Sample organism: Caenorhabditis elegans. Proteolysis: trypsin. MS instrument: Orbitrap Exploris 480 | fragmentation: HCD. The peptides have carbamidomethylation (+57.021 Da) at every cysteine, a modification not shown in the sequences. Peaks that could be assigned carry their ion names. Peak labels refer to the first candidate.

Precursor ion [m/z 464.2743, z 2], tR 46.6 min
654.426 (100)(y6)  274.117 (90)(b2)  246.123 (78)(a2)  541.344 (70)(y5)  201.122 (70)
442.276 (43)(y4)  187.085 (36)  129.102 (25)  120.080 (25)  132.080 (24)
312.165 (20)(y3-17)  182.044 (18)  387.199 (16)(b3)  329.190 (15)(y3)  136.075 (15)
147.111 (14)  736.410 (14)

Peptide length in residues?
8 residues in total.

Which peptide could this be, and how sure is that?
SWLVIPGR - very strong, 99%

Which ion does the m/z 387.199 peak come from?
m/z 387.199 is due to b3, that is, the first 3 residues (SWL), charge 1+.

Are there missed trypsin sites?
The peptide contains none.

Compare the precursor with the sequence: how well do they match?
The calculated m/z equals 464.2742; accordingly, the error equals +0.3 ppm.

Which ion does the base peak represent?
The peak at m/z 654.426 belongs to y6, i.e. the last 6 residues (LVIPGR), charge 1+.